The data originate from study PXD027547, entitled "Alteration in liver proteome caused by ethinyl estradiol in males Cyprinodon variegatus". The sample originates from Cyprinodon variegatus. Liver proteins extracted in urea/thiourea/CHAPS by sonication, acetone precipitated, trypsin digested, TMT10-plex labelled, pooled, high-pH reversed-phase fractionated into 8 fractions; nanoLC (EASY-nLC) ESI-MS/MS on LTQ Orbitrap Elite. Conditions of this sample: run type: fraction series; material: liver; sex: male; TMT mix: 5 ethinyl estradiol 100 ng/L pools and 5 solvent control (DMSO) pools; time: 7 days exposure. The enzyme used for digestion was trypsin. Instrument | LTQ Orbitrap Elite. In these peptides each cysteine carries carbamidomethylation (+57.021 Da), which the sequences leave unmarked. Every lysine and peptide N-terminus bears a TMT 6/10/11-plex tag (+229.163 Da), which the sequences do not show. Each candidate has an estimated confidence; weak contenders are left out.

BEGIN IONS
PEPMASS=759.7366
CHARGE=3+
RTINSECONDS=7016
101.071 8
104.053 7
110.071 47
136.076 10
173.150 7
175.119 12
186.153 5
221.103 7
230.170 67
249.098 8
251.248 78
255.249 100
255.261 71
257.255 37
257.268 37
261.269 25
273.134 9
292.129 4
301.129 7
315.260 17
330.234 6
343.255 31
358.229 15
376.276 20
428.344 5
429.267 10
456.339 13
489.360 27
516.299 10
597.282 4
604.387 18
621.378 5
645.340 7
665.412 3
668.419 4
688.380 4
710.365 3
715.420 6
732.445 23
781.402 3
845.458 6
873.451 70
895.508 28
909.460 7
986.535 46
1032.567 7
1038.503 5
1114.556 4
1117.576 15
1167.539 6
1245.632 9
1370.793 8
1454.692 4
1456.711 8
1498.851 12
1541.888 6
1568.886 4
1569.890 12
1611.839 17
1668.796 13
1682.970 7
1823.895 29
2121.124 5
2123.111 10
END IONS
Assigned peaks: 376.276: y1 +K, 489.360: y2 +L, 604.387: y3 +D, 732.445: y4 +Q, 895.508: y5 +Y, 1032.567: y6 +H, 358.229: b1 +Q, 429.267: b2 +A, 516.299: b3 +S, 645.340: b4 +E, 873.451: b6 +DL, 986.535: b7 +L, 1117.576: b8 +M, 1245.632: b9 +Q, 715.420: y4-NH3, 330.234: a1, 845.458: a6, 101.071: Q immonium, 104.053: M immonium, 110.071: H immonium, 136.076: Y immonium, 230.170: tag ion
Shortlist:
* QASEDLLMQHYQDLK (0.99)
Modified residues: only the fixed ones
Chemical formula: C94[13C]8H163N23[15N]2O31S
Precursor mass error: +0.1 ppm
Intensity explained: 41%
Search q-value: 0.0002
Protein match: Nucleoside diphosphate kinase (A0A3Q2DDV6)
Organism: Cyprinodon variegatus
Precursor neutral mass: 2276.188 Da
Order not fixed by the main ion series: D5-L6
Looks chimeric with: LIPDSKEEQALMYQR, charge 3, m/z 760.42; its peaks: 175.119: y1, 456.339: b2, 597.282: y4, 668.419: b4, 710.365: y5, 781.402: y6, 909.460: y7, 1038.503: y8, 1167.539: y9, 1370.793: b8, 1498.851: b9, 1569.890: b10, 1611.839: y11, 1682.970: b11